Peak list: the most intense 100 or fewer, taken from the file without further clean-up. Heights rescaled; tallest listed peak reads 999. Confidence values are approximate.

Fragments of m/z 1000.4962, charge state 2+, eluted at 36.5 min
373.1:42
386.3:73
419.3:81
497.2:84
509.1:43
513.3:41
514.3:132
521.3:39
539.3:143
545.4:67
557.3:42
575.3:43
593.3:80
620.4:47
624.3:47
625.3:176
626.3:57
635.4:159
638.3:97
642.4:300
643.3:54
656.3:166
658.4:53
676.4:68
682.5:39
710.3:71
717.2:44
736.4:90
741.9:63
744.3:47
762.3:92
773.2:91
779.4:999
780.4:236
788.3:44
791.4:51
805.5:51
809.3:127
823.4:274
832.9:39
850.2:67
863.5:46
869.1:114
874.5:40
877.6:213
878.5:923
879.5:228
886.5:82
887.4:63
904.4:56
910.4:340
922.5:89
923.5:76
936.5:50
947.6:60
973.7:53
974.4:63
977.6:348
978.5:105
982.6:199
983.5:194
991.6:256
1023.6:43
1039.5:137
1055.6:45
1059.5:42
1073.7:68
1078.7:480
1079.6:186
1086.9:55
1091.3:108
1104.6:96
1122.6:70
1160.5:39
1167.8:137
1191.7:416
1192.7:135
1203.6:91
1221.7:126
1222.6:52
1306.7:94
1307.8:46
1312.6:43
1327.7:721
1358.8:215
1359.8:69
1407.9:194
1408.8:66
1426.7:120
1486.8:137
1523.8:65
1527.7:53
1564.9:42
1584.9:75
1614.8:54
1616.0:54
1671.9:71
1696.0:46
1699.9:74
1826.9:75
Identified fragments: 779.4 y7 | 878.5 y8 | 1078.7 y10 | 1191.7 y11 | 977.6 y9 | 642.4 y6 | 991.6 precursor-H2O^2+ | 780.4 y7 M+1 | 879.5 y8 M+1 | 1358.8 b13 | 877.6 y17^2+ | 1407.9 y13 | 1079.6 y10 M+1 | 625.3 y6-NH3 | 1486.8 b14 | 1192.7 y11 M+1 | 514.3 y5 | 809.3 b8 | 1221.7 b12 | 978.5 y9 M+1 | 1104.6 b11-H2O | 1306.7 y12 | 1203.6 b12-H2O | 922.5 b9 | 497.2 y5-NH3 | 593.3 b6 | 386.3 y4 | 1671.9 b16 | 1122.6 b11 | 1359.8 b13 M+1 | 676.4 b7-H2O | 1408.8 y13 M+1 | 626.3 y6-NH3 M+1 | 904.4 b9-H2O | 1614.8 b15 | 643.3 y6 M+1 | 1222.6 b12 M+1 | 805.5 y15^2+ | 791.4 b8-H2O | 624.3 y6-H2O | 1307.8 y12 M+1 | 575.3 b6-H2O | 1023.6 b10
Likeliest peptide: VFGSSDTDITVVHQQGPGR (very high, 99%)
Modifications: none
Monoisotopic mass: 1998.9759 Da
Explained intensity: 58%
Backbone bonds with an ion: 13 of 18
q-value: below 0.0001
Source protein: Coenzyme A biosynthesis bifunctional protein CoaBC (coaBC, A0A9X5LV05)
Measured neutral mass: 1998.978 Da
Order not fixed by the main ion series: V1-F2, G3-S4, S5-D6, P17-R19

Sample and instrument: The specimen is from Cutibacterium granulosum DSM 20700. The digest was prepared with trypsin. Mass spectrometer Orbitrap Fusion Lumos, fragmentation CID. Fragment masses are of low resolution, good to about 0.5 m/z.